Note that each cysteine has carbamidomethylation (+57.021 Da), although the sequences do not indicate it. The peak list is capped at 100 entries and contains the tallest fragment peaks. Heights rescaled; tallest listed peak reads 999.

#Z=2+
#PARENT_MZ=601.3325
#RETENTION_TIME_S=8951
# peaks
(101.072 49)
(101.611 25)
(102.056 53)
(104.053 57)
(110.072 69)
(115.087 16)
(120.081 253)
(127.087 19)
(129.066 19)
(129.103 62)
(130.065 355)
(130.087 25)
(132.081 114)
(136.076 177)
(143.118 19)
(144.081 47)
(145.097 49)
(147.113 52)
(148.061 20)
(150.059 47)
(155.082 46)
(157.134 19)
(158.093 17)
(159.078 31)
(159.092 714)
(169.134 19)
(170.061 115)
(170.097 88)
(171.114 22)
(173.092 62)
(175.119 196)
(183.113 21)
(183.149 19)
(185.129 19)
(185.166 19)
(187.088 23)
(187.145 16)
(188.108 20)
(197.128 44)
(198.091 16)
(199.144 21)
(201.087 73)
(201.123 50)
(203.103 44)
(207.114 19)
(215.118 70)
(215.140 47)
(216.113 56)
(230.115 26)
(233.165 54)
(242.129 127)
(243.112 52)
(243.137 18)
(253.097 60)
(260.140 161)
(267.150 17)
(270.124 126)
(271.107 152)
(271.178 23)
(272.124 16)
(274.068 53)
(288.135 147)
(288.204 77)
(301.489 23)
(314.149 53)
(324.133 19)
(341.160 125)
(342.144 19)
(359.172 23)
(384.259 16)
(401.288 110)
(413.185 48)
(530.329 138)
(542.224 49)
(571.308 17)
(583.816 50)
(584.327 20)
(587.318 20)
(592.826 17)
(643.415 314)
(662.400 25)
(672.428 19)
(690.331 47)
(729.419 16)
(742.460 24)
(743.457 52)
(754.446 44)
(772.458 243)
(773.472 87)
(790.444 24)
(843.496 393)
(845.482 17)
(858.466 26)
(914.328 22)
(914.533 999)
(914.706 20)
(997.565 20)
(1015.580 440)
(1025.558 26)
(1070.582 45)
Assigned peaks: 102.056 -> immonium E, 145.097 -> int. TA-CO, 155.082 -> int. TA-H2O, 158.093 -> y1-NH3, 159.092 -> immonium W, 173.092 -> int. TA, 175.119 -> y1, 201.087 -> int. AE, 215.140 -> int. EL-CO, 243.137 -> int. EL, 260.140 -> a2, 270.124 -> b2-H2O, 271.178 -> y2-NH3, 272.124 -> int. AAE, 288.135 -> b2, 288.204 -> y2, 341.160 -> b3-H2O, 359.172 -> b3, 384.259 -> y3-NH3, 401.288 -> y3, 530.329 -> y4, 592.826 -> p-NH3^2+, 643.415 -> y5, 754.446 -> y6-H2O, 772.458 -> y6, 843.496 -> y7, 914.533 -> y8, 997.565 -> y9-H2O, 1015.580 -> y9
Possible peptides:
  WTAAELELLR (high, 99%)
PTMs: none | Elemental formula: C55H88N14O16 | Mass error: +0.1 ppm | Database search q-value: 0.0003 | Source protein: Myb-like domain-containing protein (CUNH17orf49, A0A8V0X7S9) | Stretches of unproven order: none

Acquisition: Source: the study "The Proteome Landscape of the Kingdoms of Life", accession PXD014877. Sample details: organism: Gallus gallus; fraction: high-pH fraction 7. The protease here was trypsin. Fragmentation: HCD; instrument: Q Exactive.